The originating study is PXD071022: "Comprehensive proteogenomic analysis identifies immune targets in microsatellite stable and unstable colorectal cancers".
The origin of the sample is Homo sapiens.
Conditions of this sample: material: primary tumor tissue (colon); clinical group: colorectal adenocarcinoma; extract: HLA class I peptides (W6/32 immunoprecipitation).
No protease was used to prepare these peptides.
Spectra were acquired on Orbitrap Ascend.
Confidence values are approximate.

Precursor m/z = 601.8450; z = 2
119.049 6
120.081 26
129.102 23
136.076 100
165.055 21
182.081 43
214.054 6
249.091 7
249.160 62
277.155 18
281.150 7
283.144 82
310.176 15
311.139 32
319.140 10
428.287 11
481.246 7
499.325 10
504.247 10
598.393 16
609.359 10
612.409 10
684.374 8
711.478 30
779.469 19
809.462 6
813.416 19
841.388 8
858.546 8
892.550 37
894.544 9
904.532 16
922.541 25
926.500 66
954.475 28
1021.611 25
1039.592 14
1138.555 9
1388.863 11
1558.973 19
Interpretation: YFLGIKSLVY (confidence 99%)
PTMs: none
Formula: C61H91N11O14
Calculated mass: 1201.6747 Da
Mass error: +0.6 ppm
Cleavages seen: 7 of 9
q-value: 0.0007
Protein: Sphingolipid delta(4)-desaturase DES1 (DEGS1, O15121)
Position in protein: 202-211
Neutral mass: 1201.675 Da
Marked peaks:
119.049 6 unknown
120.081 26 immonium F
129.102 23 unknown
136.076 100 immonium Y
165.055 21 unknown
182.081 43 y1
214.054 6 unknown
249.091 7 unknown
249.160 62 unknown
277.155 18 unknown
281.150 7 y2
283.144 82 a2
310.176 15 unknown
311.139 32 b2
319.140 10 unknown
428.287 11 internal KSLV
481.246 7 b4
499.325 10 unknown
504.247 10 unknown
598.393 16 unknown
609.359 10 y5
612.409 10 unknown
684.374 8 unknown
711.478 30 unknown
779.469 19 y7
809.462 6 b7
813.416 19 unknown
841.388 8 unknown
858.546 8 unknown
892.550 37 y8
894.544 9 a8
904.532 16 b8-H2O
922.541 25 b8
926.500 66 unknown
954.475 28 unknown
1021.611 25 b9
1039.592 14 unknown
1138.555 9 unknown
1388.863 11 unknown
1558.973 19 unknown